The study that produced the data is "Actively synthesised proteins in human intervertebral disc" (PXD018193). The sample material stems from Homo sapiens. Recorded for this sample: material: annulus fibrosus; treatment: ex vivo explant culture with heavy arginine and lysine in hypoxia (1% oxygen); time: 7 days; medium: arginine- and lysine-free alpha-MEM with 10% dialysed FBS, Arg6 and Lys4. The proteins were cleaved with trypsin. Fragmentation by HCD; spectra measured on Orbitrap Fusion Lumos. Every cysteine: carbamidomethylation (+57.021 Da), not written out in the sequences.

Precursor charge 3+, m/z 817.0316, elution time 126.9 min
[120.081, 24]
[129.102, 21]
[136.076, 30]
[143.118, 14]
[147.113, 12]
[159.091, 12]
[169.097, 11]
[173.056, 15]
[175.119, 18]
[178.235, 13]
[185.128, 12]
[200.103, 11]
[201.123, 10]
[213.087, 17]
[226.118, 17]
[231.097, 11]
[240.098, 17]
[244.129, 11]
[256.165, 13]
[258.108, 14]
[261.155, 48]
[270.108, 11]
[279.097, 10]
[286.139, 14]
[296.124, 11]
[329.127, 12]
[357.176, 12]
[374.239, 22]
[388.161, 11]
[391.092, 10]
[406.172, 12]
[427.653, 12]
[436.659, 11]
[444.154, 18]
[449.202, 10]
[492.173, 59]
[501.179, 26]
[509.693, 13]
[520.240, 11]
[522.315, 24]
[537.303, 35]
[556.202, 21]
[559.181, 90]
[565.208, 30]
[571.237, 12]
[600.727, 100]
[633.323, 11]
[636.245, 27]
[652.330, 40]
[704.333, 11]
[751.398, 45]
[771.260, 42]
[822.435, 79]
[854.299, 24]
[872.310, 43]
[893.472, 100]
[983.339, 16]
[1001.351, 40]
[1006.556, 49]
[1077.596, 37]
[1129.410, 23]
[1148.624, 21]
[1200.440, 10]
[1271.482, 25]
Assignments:
- y1, 147.113
- y2, 261.155
- y3, 374.239
- y4, 537.303
- y5, 652.330
- y6, 751.398
- y7, 822.435
- y8, 893.472
- y9, 1006.556
- y10, 1077.596
- y11, 1148.624
- b1, 173.056
- b2, 270.108
- b4, 501.179
- y1-H2O, 129.102
- y2-NH3, 244.129
- int AAL, 256.165
- int AVD, 286.139
- int PAC, 329.127
- int AAVD, 357.176
- int CDD, 391.092
- int PACD, 444.154
- int AVDY, 449.202
- int PACDD, 559.181
- int PDTEQ, 571.237
- immonium Y, 136.076
Shortlist:
1. (carb)-EPACDDPDTEQAALAAVDYINK | 85%
Modifications: carbamylation on the N-terminus; Monoisotopic mass: 2448.0751 Da; Precursor mass error: -0.9 ppm; Share of listed intensity explained: 50%; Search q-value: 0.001; Source protein: Alpha-2-HS-glycoprotein (AHSG, P12763); Species: Bos taurus; Observed mass: 2448.073 Da; Order taken from the database: A3-C4, D5-Q11